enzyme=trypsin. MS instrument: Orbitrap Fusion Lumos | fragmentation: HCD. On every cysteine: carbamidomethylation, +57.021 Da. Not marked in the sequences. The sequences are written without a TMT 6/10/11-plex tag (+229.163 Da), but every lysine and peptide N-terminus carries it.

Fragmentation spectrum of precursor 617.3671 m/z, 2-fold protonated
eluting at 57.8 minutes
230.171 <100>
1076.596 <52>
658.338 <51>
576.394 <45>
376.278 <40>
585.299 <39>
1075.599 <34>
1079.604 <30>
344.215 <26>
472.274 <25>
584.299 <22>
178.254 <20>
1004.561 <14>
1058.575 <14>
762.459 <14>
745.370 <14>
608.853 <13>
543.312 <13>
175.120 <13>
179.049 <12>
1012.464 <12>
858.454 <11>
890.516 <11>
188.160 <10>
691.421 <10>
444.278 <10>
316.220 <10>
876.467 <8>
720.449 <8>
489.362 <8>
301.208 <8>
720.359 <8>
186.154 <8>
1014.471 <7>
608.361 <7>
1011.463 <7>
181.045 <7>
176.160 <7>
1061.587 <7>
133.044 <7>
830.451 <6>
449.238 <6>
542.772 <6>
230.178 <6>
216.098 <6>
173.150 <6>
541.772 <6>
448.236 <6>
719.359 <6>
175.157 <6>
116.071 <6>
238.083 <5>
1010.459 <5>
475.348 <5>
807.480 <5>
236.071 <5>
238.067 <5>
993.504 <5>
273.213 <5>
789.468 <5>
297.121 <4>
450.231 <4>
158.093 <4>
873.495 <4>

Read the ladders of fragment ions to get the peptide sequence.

The precursor ion at m/z 617.3671 carries charge 2+, so its neutral mass is 1232.720 Da.

Stepping through the y ions from the C-terminus, beginning from water plus a proton (19.018):
y1 376.278: +357.260 = K(+229.16)
y2 489.362: +113.084 = L/I
y3 576.394: +87.032 = S
y4 691.421: +115.027 = D
y5 762.459: +71.038 = A
y6 890.516: +128.057 = Q
Last y -> MH+ (whole peptide): 343.21 = N with the terminal +229.16

Start at 1.007 (a proton) and follow the b series from the N-terminus:
b1 344.215: +343.208 = N with the terminal +229.16
b2 472.274: +128.059 = Q
b3 543.312: +71.038 = A
b4 658.338: +115.026 = D
b5 745.370: +87.032 = S
b6 858.454: +113.084 = L/I
Mass difference, last b ion to MH+ minus H2O: 357.26 = K(+229.16)

The matched sequence, NQADSLK, has a theoretical mass of 1232.713 Da. Note that the steps do not separate L from I.

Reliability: secure
What each peak is:
230.171 tag ion
316.220 a1
344.215 b1
376.278 y1
444.278 a2
472.274 b2
489.362 y2
543.312 b3
576.394 y3
608.361 parent-H2O++
608.853 parent-NH3++
658.338 b4
691.421 y4
745.370 b5
762.459 y5
858.454 b6
873.495 y6-NH3
890.516 y6